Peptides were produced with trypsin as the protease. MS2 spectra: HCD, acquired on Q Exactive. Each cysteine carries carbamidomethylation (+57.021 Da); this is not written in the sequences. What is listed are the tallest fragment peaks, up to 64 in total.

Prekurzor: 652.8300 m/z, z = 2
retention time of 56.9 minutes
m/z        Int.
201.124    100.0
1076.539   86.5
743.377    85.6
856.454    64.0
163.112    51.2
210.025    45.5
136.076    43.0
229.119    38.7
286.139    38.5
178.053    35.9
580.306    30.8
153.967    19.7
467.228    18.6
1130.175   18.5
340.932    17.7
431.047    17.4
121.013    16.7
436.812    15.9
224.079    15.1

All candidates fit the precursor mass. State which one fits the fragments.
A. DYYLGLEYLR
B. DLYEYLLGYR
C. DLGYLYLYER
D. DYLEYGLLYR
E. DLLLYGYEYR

C, sequence DLGYLYLYER. Count the b and y ions that match: 1 for A, 2 for B, 7 for C, 0 for D and 3 for E.

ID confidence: secure, 99%
Assignments: 467.228 is y_3 | 580.306 is y_4 | 743.377 is y_5 | 856.454 is y_6 | 1076.539 is y_8 | 229.119 is b_2 | 286.139 is b_3 | 201.124 is a_2 | 136.076 is Imm-Y